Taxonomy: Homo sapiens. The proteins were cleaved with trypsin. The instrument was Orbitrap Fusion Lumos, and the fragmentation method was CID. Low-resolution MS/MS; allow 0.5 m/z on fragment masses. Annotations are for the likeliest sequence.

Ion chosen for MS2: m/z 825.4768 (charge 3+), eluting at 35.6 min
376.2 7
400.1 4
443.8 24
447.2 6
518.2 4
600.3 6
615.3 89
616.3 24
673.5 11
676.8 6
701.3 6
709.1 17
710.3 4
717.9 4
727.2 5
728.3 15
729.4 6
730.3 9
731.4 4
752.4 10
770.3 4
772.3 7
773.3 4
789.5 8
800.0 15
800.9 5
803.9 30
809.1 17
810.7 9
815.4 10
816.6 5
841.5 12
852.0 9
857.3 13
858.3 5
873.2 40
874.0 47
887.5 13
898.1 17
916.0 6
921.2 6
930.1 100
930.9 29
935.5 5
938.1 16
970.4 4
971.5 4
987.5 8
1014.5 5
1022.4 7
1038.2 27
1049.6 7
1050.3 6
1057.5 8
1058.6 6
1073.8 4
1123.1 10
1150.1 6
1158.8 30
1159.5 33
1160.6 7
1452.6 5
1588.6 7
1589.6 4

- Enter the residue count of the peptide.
  Peptide length = 19 residues.

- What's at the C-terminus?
  K = lysine.

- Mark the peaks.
  615.3	y3-H2O
873.2	b15++
1038.2	y17++
616.3	y3-H2O iso1
443.8	y5++
938.1	y15++
728.3	b13-H2O++
887.5	y14++
673.5	a5
852.0	y13++
730.3	y4 or y18+++
987.5	y16++
772.3	b6
376.2	y1
1022.4	b8
447.2	y2
701.3	b5
600.3	b4
1014.5	b17++
727.2	y11++
935.5	b7
770.3	y12++
773.3	b6 iso1
717.9	y11-H2O++
400.1	b2

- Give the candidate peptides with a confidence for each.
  {"(tmt)-GITVTAYSPLGSPDRPWAK(tmt)": "90%"}